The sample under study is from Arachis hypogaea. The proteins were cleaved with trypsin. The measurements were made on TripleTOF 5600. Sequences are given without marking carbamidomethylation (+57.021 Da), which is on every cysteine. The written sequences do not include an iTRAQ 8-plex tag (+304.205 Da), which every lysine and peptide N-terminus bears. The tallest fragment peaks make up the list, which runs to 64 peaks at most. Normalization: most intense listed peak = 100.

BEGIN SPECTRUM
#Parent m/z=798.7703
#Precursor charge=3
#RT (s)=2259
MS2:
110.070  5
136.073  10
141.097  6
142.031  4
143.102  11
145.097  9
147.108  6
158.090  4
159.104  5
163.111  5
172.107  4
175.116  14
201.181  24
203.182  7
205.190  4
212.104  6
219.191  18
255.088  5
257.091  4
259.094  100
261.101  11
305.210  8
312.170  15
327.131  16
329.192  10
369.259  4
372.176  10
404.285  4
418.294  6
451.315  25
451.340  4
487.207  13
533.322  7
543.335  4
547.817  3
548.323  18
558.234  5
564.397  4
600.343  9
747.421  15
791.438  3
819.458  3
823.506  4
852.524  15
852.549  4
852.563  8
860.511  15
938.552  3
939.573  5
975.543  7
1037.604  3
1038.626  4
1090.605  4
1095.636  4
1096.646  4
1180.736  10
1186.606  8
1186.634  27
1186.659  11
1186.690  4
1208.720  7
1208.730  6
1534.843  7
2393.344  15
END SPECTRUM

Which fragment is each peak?
175.116 [y1]; 329.192 [y3]; 543.335 [y5]; 600.343 [y6]; 747.421 [y7]; 860.511 [y8]; 975.543 [y9]; 1186.634 [y11]; 369.259 [b1(2+)]; 852.549 [b2]; 1038.626 [b3]; 1095.636 [b4]; 548.323 [b4(2+)]; 1208.720 [b5]; 1534.843 [b8]; 158.090 [y1-17]; 312.170 [y3-17]; 327.131 [PND internal]; 305.210 [cleaved tag]; 1096.646 [b4 iso1]

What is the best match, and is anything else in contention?
1. KDWGIPNDLFGTLPGR | 99%

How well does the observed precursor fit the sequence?
theoretical_mz=798.7845; error=-17.8 ppm.

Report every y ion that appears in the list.
y1, y3, y5, y6, y7, y8, y9 and y11.

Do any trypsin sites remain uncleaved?
Yes, 1: after K1.